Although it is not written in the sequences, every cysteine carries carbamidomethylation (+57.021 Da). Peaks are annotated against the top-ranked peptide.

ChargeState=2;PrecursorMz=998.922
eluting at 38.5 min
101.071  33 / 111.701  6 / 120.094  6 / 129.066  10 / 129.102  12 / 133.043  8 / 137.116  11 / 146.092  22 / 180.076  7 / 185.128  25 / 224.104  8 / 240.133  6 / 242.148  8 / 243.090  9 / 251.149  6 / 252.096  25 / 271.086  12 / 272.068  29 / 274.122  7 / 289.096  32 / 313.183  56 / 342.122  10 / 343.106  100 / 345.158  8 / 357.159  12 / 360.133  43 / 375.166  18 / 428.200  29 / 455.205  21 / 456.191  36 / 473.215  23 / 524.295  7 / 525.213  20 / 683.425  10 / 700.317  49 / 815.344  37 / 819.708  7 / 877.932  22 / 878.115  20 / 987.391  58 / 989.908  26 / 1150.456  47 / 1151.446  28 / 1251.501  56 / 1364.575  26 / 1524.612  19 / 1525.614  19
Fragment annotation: {"a1+": 101.071, "int AG": 129.066, "Imm-C(cam)": 133.043, "y1+": 185.128, "y2+": 242.148, "b2-H2O+": 271.086, "b2-NH3+": 272.068, "int LC": 274.122, "b2+": 289.096, "y3+": 313.183, "b3-H2O+": 342.122, "b3-NH3+": 343.106, "int CAL": 345.158, "int CLT-H2O": 357.159, "b3+": 360.133, "int CLT": 375.166, "b4-H2O+": 455.205, "b4-NH3+": 456.191, "b4+": 473.215, "y7+": 700.317, "y8+": 815.344, "y10+": 987.391, "precursor-H2O++": 989.908, "y11+": 1150.456, "y12+": 1251.501, "y13+": 1364.575, "y14+": 1524.612, "y14+ isotope": 1525.614}
Candidate: QCALCLTYGDDSANDAGR[+10.0083] 0.99
Calculated mass: 1995.8290 Da | Intensity explained: 76% | Bond coverage: 12 of 17 | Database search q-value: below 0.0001 | From protein: Histone-lysine N-methyltransferase 2A (KMT2A, Q03164) | Protein's organism: Homo sapiens | Order taken from the database: Q1-C2, G9-D10, S12-D15

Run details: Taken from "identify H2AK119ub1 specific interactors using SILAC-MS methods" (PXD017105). The sample material stems from Homo sapiens. Cleavage enzyme: trypsin. Fragmentation was carried out by HCD, with Q Exactive as the instrument.